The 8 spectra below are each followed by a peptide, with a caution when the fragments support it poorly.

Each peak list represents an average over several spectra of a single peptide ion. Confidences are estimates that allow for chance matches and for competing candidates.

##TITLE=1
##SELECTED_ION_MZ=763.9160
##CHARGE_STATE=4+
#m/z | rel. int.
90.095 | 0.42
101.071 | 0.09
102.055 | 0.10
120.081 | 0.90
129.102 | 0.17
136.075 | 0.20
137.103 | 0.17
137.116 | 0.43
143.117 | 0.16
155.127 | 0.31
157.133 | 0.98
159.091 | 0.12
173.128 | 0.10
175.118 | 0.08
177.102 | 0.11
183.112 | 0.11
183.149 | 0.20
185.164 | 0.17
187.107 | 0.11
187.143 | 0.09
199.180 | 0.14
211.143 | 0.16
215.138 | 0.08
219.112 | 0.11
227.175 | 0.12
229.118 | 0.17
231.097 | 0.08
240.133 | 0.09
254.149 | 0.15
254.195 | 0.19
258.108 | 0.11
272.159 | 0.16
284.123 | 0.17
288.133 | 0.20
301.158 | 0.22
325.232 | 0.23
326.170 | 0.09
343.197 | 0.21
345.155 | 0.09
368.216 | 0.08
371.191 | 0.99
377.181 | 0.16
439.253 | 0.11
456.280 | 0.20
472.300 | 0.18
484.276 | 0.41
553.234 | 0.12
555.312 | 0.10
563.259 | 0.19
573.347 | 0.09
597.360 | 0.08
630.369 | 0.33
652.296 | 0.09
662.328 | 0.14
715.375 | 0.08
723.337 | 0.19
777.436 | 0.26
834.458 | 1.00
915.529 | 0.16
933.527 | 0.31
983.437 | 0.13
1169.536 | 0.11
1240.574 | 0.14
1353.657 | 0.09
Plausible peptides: {"ALDAIIASVTESLK[Label:13C(6)15N(2)]EGDDVALVGFGTFAVK[Label:13C(6)15N(2)]": "90%"}
Annotated peaks:
102.06,imm E
120.08,imm F
137.12,y(1)-H2O
155.13,y(1)
157.13,a(2)
187.11,internal-SV
199.18,internal-II-CO
219.11,internal-FA
227.18,internal-II
229.12,internal-LD
231.10,internal-TE
254.20,y(2)
272.16,a(3)
325.23,y(3)
343.20,a(4)
371.19,b(4)
377.18,internal-GTFA
456.28,a(5)
472.30,y(4)
484.28,b(5)
573.35,y(5)
597.36,b(6)
630.37,y(6)
715.38,y(14)-NH3²⁺
777.44,y(7)
834.46,y(8)
933.53,y(9)

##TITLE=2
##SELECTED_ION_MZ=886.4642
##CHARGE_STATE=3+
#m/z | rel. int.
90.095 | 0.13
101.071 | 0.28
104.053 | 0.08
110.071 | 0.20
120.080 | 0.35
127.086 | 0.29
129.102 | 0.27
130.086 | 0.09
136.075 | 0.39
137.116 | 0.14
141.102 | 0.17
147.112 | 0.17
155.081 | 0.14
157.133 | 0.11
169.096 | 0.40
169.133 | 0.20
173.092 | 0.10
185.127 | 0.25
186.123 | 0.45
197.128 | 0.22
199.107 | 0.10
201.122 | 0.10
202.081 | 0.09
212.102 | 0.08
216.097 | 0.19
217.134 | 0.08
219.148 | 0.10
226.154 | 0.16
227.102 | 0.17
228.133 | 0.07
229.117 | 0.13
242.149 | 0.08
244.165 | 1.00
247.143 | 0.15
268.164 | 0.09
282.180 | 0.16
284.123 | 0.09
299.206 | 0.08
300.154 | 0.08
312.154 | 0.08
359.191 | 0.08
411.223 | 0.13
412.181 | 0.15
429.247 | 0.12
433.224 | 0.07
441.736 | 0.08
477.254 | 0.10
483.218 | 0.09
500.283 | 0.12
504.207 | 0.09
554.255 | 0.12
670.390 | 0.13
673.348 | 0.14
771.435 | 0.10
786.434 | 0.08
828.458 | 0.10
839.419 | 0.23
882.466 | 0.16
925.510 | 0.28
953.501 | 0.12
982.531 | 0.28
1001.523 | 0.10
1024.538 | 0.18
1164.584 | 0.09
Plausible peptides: {"ATLK[Carbamidomethyl]PEGQAALDQLYSQLSNLDPK": "75%", "ATLKPE[Carbamidomethyl]GQAALDQLYSQLSNLDPK": "15%"}
Annotated peaks under the best match:
101.07,imm Q
129.10,y(1)-H2O
130.09,y(1)-NH3
136.08,imm Y
147.11,y(1)
155.08,b(2)-H2O
173.09,b(2)
226.15,y(2)-H2O
244.17,y(2)
268.16,b(3)-H2O
284.12,internal-PEG
300.15,internal-ALD
359.19,y(3)
412.18,internal-PEGQ
433.22,b(8)-NH3²⁺
441.74,b(8)²⁺
477.25,b(9)²⁺
483.22,internal-PEGQA
554.26,internal-PEGQAA
673.35,y(6)
786.43,y(7)
882.47,b(8)
925.51,a(9)
953.50,b(9)
1001.52,y(9)
1024.54,b(10)
1164.58,y(10)

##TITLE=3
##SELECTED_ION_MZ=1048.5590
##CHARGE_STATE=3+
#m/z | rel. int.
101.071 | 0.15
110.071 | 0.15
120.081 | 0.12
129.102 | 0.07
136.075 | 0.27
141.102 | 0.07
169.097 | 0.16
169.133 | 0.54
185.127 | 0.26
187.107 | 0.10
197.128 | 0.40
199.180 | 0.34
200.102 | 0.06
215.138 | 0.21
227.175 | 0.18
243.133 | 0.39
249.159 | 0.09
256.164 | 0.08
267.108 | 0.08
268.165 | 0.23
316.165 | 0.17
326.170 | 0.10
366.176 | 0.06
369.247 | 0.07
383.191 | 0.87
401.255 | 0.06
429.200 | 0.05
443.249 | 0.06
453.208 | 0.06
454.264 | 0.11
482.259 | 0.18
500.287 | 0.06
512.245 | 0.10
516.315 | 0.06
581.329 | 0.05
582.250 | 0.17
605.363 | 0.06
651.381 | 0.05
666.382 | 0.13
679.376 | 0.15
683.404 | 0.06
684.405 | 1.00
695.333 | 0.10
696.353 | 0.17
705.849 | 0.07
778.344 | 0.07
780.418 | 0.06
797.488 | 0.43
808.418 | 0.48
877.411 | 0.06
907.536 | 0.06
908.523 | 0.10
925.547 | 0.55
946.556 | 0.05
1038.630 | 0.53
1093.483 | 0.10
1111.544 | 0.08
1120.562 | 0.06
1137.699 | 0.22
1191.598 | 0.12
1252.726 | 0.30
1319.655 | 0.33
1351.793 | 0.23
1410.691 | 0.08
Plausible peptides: {"IITDVHEPSQAQPVADVVDVIQ[Deamidated]LPAFLAR[Deamidated]": "90%"}
Annotated peaks:
101.07,imm Q
110.07,imm H
120.08,imm F
199.18,a(2)
227.18,b(2)
443.25,b(4)
651.38,a(6)
679.38,b(6)
780.42,a(7)
808.42,b(7)
1120.56,b(10)
1191.60,b(11)
1319.66,b(12)

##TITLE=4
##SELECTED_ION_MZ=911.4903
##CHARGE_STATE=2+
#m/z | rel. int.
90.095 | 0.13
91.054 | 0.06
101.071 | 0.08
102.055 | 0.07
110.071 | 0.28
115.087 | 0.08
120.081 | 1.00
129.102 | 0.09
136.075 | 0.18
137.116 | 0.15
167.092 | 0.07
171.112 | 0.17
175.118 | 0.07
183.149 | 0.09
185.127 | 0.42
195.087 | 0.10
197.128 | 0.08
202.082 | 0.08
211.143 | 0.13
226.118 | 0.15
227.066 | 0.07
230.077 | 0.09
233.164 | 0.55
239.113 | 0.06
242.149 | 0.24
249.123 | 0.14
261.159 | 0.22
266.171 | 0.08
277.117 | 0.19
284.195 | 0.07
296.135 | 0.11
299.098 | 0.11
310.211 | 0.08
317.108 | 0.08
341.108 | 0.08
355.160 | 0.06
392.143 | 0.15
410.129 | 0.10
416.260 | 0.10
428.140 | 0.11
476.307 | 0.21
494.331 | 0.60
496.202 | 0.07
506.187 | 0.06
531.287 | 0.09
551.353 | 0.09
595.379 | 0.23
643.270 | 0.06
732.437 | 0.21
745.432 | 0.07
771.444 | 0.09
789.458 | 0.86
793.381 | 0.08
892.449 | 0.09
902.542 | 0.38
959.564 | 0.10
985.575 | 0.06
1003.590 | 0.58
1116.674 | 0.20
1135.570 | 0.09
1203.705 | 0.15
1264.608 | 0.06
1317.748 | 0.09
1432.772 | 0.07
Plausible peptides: {"IFEDNSLTIGHTPLVR[Label:13C(6)15N(4)]": "99%"}
Annotated peaks:
102.06,imm E
110.07,imm H
120.08,imm F
167.09,internal-GH-CO
171.11,internal-IG
183.15,internal-PL-CO
185.13,y(1)
195.09,internal-GH
202.08,internal-NS
211.14,internal-PL
230.08,internal-DN
233.16,a(2)
239.11,internal-HT
249.12,internal-FE-CO
261.16,b(2)
277.12,internal-FE
284.20,y(2)
296.14,internal-GHT
299.10,internal-DNS-H2O
310.21,internal-PLV
317.11,internal-DNS
392.14,internal-FED
494.33,y(4)
506.19,internal-FEDN
595.38,y(5)
732.44,y(6)
771.44,y(7)-H2O
789.46,y(7)
902.54,y(8)
985.58,y(9)-H2O
1003.59,y(9)
1116.67,y(10)
1203.71,y(11)
1317.75,y(12)
1432.77,y(13)

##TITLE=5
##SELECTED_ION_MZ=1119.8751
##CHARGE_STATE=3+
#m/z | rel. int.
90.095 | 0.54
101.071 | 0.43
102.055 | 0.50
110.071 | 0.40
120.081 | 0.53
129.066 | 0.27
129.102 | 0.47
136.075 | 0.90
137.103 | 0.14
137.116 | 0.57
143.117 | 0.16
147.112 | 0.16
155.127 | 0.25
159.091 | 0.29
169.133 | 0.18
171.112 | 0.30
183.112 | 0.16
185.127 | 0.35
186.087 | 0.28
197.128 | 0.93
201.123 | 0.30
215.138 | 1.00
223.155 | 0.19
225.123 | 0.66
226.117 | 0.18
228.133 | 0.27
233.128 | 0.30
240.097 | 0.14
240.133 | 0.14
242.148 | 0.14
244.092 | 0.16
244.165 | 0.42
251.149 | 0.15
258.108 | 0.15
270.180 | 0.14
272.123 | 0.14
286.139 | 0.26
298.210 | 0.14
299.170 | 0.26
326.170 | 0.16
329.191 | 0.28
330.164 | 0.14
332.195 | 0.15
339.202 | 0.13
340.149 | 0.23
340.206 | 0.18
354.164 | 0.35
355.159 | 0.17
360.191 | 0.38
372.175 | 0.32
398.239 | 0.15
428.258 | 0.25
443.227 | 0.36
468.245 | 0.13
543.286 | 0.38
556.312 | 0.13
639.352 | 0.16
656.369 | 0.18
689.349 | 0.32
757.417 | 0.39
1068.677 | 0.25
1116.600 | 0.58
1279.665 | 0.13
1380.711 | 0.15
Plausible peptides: {"IGSTIK[Malonyl]TDR[Malonyl]EIELDGVTYPYVTIDVSSK[Malonyl]": "60%"}
Annotated peaks:
102.06,imm E
136.08,imm Y
143.12,a(2)
171.11,b(2)
240.13,b(3)-H2O
443.23,b(8)-NH3²⁺

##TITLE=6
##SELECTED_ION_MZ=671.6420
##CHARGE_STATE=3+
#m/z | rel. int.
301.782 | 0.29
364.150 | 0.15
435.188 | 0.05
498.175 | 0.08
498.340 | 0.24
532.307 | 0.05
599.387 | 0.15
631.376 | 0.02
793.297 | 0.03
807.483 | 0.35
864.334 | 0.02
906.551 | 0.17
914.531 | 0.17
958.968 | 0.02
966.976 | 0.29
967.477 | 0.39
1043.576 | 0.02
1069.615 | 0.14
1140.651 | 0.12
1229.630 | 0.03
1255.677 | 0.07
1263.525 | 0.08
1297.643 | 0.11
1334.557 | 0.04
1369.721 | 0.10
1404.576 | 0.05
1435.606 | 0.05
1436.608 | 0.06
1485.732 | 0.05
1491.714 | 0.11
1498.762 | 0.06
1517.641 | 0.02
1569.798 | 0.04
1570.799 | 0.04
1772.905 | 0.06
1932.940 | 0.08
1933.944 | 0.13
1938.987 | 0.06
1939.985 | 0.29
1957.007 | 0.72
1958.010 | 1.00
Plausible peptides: {"S[Phospho]EFAENDAYVHATPLIR": "95%"}
Annotated peaks:
498.34,y(4)
599.39,y(5)
807.48,y(7)
906.55,y(8)
1069.62,y(9)
1140.65,y(10)
1255.68,y(11)
1369.72,y(12)
1498.76,y(13)
1569.80,y(14)
1570.80,y(14) isotope

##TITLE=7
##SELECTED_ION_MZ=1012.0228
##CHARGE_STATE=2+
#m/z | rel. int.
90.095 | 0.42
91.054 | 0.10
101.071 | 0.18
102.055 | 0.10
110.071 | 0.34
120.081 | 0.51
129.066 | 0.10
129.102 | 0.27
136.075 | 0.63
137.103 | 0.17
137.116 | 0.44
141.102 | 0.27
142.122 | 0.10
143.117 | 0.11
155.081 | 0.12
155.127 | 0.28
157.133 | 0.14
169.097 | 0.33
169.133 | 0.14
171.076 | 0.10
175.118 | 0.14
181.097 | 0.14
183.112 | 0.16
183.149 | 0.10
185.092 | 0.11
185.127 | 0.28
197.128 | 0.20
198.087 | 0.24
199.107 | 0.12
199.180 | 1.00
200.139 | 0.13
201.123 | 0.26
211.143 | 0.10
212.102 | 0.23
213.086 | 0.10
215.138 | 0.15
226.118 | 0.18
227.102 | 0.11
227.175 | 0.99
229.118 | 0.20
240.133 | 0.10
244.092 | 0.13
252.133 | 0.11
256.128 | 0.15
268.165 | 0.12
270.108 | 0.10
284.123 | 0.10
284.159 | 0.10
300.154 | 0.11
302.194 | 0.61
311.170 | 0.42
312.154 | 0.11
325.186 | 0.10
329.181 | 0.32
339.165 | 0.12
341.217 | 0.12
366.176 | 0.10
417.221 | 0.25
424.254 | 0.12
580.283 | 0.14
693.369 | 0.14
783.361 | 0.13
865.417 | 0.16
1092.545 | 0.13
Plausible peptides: {"ILIN[Deamidated]TPASQGGIGDLYNFK[Deamidated]": "25%", "ILINTPASQGGIGDLYN[Deamidated]FK[Deamidated]": "20%", "ILINTPASQ[Deamidated]GGIGDLYNFK[Deamidated]": "10%"}
Annotated peaks under the best match:
101.07,imm Q
120.08,imm F
136.08,imm Y
199.18,a(2)
227.18,b(2)
256.13,internal-PAS
783.36,y(6)-NH3

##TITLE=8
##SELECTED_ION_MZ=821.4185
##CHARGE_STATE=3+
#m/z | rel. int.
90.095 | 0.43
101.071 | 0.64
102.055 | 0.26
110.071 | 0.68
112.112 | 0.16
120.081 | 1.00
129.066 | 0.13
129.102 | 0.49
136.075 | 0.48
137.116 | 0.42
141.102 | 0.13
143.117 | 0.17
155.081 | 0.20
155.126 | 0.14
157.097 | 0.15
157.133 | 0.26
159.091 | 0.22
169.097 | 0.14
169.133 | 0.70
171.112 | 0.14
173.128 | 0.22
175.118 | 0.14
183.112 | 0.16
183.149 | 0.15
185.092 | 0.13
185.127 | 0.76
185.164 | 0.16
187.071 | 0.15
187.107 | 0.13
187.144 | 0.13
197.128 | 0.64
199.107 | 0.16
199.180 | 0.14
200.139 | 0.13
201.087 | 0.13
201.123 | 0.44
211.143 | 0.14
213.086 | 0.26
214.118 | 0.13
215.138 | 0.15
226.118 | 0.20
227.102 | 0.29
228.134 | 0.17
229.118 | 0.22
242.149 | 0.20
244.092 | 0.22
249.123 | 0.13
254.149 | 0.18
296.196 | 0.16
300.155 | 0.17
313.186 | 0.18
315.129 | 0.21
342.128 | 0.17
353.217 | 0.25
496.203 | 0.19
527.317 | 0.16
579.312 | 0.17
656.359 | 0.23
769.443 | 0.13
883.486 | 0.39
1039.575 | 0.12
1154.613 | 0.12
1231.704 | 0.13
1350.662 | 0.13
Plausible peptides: {"LAQF[Deamidated]TSLQADLEN[Deamidated]GVNLEQTIR": "35%", "LAQF[Deamidated]TSLQADLENGVN[Deamidated]LEQTIR": "5%", "LAQF[Deamidated]TSLQ[Deamidated]ADLENGVNLEQTIR": "5%", "LAQF[Deamidated]TSLQADLENGVNLEQ[Deamidated]TIR": "5%"}
Annotated peaks under the best match:
101.07,imm Q
102.06,imm E
120.08,imm F
157.13,a(2)
175.12,y(1)
185.13,b(2)
313.19,b(3)

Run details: Origin (species): Escherichia coli. Acquired with HCD fragmentation.